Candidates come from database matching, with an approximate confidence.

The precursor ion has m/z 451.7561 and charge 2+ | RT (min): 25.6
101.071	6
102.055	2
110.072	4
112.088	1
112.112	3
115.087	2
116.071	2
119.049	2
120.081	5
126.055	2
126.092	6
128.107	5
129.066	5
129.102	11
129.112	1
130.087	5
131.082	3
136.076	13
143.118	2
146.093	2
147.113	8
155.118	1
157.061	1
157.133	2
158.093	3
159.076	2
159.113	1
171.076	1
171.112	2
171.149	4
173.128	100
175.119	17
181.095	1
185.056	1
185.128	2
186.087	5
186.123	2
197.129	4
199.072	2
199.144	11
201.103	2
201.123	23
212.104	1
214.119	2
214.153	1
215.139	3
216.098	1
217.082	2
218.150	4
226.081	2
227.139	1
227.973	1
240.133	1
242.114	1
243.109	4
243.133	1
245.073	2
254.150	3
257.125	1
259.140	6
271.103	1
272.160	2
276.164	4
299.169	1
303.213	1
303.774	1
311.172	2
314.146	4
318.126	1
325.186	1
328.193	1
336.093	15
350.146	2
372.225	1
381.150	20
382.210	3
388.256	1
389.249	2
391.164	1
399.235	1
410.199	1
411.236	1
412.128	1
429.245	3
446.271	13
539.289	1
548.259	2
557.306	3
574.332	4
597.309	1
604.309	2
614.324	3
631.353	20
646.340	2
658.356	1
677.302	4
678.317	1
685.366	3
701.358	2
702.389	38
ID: SLAGQGLTR [0.99]
Elemental formula: C37H67N13O13
Calculated mass: 901.4981 Da
Error: -0.5 ppm
Bond coverage: 7 of 8
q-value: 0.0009
Measured neutral mass: 901.498 Da
Interpreted peaks: 173.128 -> a2, 702.389 -> y7, 201.123 -> b2, 631.353 -> y6, 175.119 -> y1, 446.271 -> y4, 101.071 -> imm Q, 259.140 -> y2-NH3, 129.066 -> int. AG, 186.087 -> int. GQ, 276.164 -> y2, 243.109 -> int. GQG, 197.129 -> int. LT-H2O, 574.332 -> y5, 314.146 -> int. AGQG, 158.093 -> y1-NH3, 557.306 -> y5-NH3, 215.139 -> int. LT, 685.366 -> y7-NH3, 429.245 -> y4-NH3, 614.324 -> y6-NH3, 254.150 -> b3-H2O, 171.112 -> int. GL, 272.160 -> b3, 157.133 -> int. LA-CO, 143.118 -> int. GL-CO, 311.172 -> b4-H2O, 185.128 -> int. LA, 389.249 -> y3, 399.235 -> y8-H2O 2+, 372.225 -> y3-NH3, 257.125 -> int. AGQ, 129.112 -> imm R, 112.088 -> imm R-NH3, 299.169 -> int. QGL

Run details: Taxon: Drosophila melanogaster. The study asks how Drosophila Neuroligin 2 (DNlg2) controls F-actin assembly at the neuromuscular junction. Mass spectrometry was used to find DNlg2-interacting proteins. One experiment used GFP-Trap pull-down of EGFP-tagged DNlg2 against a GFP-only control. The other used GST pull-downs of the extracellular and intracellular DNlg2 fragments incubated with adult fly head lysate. Pull-down of protein complexes from Drosophila adult head lysates with GFP-Trap agarose or GST antibody plus Protein A/G agarose; trypsin digestion; LC-MS/MS on Q Exactive; searched against UniProt Drosophila proteins. Recorded for this sample: extract: affinity pull-down. Peptides were produced with trypsin as the protease. Spectra were recorded on Q Exactive using HCD fragmentation.